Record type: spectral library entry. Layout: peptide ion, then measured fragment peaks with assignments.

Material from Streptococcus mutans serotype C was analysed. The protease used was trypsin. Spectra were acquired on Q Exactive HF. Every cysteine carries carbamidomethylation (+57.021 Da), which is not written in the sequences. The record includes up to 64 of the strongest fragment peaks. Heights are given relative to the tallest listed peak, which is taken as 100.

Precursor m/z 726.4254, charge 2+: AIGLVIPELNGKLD
120.081(23);
129.102(20);
143.117(8);
147.112(8);
157.133(54) a_2;
171.113(15);
183.113(11);
185.128(44) b_2;
185.164(8);
200.139(20);
213.159(8);
227.102(11);
228.134(21);
239.175(8);
242.149(68) b_3;
253.190(9);
270.181(36) int GLV;
283.140(8);
284.196(11) int IGL;
296.196(10);
298.212(13);
327.238(37) a_4;
328.114(21);
340.186(13) int IPE;
341.218(45);
355.232(39) b_4;
383.265(9) int IGLV;
387.186(8);
409.281(8);
413.250(9) int LNGK;
426.306(23) a_5;
427.183(8);
432.245(10) y_4;
442.302(22);
443.229(9);
454.229(14) int PELN;
454.301(35) b_5;
511.250(7) int PELNG;
534.243(8);
546.290(12) y_5;
622.322(14);
635.287(16);
639.345(43) int PELNGK;
659.372(13) y_6;
706.320(14);
734.422(15);
735.414(9);
752.312(8);
752.440(30);
753.294(8);
770.320(17);
820.365(24);
851.380(9);
852.380(9);
868.442(12) y_8-NH3;
869.400(19);
885.466(100) y_8;
911.552(8);
967.437(27);
998.549(33) y_9;
1080.524(8);
1097.619(14) y_10;
1194.556(11);
1267.725(8) y_12
Reliability: firm, 99%

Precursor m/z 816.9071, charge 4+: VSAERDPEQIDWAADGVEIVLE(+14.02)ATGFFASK
234.145(32) y_2;
243.137(6);
257.149(9) int LE(+14.02);
286.140(7) int GVE;
302.113(9) int DW;
303.671(45);
305.182(32) y_3;
306.143(8) int TGF;
352.163(6) int GFF;
355.160(6) int PEQ;
373.149(8) int DWA;
401.169(9) int DGVE;
414.198(6);
444.192(7);
452.248(48) y_4;
457.202(7);
472.208(8);
496.252(6);
506.743(14) b_9++;
577.284(6);
599.317(9) y_5;
656.339(71) y_6;
658.313(26) b_6;
691.311(7);
699.825(7);
713.828(17) b_12++;
715.317(9);
729.309(8);
740.365(6) y_7-NH3;
749.351(10) b_13++;
757.383(65) y_7;
784.868(7) b_14++;
810.405(9) y_8-H2O;
826.357(6);
828.425(100) y_8;
844.347(7);
870.890(24) b_16++;
884.406(29) b_8;
913.397(18);
920.424(9) b_17++;
939.435(17);
953.463(6) y_9-H2O;
957.447(10);
971.480(83) y_9;
984.945(7) b_18++;
1012.466(41) b_9;
1026.468(8);
1054.485(6);
1066.556(6) y_10-H2O;
1070.536(10) y_20++;
1084.563(76) y_10;
1097.538(8);
1125.547(36) b_10;
1141.518(18);
1169.593(6);
1183.622(28) y_11;
1240.576(66) b_11;
1254.576(6);
1278.667(7);
1425.726(7);
1426.684(20);
1497.676(6) b_13;
1498.676(9) b_13 isotope;
1568.727(7) b_14
Reliability: good, 90%